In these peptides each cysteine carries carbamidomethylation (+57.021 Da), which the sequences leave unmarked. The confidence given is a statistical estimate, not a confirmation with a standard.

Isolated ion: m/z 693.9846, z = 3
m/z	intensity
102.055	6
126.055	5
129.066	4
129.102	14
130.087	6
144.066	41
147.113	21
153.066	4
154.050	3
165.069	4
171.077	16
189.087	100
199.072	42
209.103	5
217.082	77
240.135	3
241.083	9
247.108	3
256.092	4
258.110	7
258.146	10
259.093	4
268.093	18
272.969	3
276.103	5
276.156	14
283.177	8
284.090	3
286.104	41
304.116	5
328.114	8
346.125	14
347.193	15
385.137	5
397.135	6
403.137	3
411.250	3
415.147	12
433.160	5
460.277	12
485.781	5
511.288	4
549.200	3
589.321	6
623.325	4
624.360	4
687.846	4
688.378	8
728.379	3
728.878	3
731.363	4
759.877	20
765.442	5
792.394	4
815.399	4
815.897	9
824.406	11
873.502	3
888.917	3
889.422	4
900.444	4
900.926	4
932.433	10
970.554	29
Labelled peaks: a2+ (189.087) | b2+ (217.082) | b2-H2O+ (199.072) | b3-H2O+ (286.104) | y9+ (970.554) | y1+ (147.113) | y14++ (759.877) | y3+ (347.193) | SEE internal (346.125) | y2+ (276.156) | y1-H2O+ (129.102) | y4+ (460.277) | b4-H2O+ (415.147) | y15++ (824.406) | y2-H2O+ (258.146) | y17++ (932.433) | EE-H2O internal (241.083) | y15-NH3++ (815.897) | y6+ (688.378) | SEE-H2O internal (328.114) | PGK internal (283.177) | immonium E (102.055) | y5+ (589.321) | y1-NH3+ (130.087) | M[Oxidation]Q internal (276.103) | y9++ (485.781) | b4+ (433.160) | b3+ (304.116) | PGKVE internal (511.288) | y15-CH4SO++ (792.394) | y16++ 13C (889.422) | y15-H2O++ (815.399) | y12++ (687.846) | EE internal (259.093) | y11++ (623.325) | y13++ (731.363) | y8+ (873.502) | y16++ (888.917)
Proposed sequence: DTSEEGSEM[Oxidation]QPGKVELAEK (almost certain)
Monoisotopic mass: 2078.9314 Da | Mass error: +0.3 ppm | Cleavages seen: 15 of 18 | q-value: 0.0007 | Precursor neutral mass: 2078.932 Da | Order not shown by the fragments: D1-T2, M9-Q10, G12-K13

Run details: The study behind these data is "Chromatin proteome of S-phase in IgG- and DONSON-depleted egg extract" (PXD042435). Sample organism: Xenopus laevis. The sample: material: egg extract replicating chromatin; fraction: band 09. Digestion enzyme: trypsin. Tandem mass spectra were obtained on Orbitrap Fusion Lumos.